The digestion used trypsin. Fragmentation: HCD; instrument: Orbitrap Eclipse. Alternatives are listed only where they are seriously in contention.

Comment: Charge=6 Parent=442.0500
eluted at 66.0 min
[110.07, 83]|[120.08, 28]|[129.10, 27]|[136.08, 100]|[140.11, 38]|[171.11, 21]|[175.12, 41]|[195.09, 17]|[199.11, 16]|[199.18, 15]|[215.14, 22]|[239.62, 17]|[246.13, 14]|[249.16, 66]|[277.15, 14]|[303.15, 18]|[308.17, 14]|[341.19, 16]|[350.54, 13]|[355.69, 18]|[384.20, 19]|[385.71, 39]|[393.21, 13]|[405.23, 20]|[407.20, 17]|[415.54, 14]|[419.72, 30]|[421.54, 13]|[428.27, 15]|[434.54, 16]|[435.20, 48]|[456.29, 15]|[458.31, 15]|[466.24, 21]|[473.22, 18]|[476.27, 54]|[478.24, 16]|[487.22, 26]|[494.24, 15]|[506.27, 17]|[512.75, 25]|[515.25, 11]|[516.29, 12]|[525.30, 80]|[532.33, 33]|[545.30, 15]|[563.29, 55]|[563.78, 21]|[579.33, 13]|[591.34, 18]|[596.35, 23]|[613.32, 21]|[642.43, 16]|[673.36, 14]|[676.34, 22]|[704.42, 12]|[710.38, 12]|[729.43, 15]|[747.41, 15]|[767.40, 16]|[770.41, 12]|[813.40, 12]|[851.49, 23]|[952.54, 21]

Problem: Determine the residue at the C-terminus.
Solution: It is arginine (R).

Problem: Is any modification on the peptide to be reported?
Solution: Yes. Modification entry: carbamidomethylation on C8.

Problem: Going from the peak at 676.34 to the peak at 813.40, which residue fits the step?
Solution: The step is 137.06; histidine (H) has residue mass 137.06 and matches it.

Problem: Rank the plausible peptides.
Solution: YRDAGLHC[+57.0215]LELGHTGEAGPHAMVR (firm, 99%)

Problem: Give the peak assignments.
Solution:
175.12 → y1
405.23 → y3
476.27 → y4
613.32 → y5
710.38 → y6
355.69 → y6++
767.40 → y7
384.20 → y7++
419.72 → y8++
512.75 → y10++
421.54 → y12+++
478.24 → y14+++
435.20 → b3
676.34 → b6
813.40 → b7
407.20 → b7++
487.22 → b8++
303.15 → b2-NH3
308.17 → int GLH
110.07 → immonium H
136.08 → immonium Y

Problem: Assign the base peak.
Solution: m/z 136.08 = immonium Y; the immonium ion of tyrosine.

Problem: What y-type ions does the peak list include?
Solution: y1, y3, y4, y5, y6, y7, y8, y10, y12 and y14.

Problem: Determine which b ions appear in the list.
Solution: b3, b6, b7 and b8.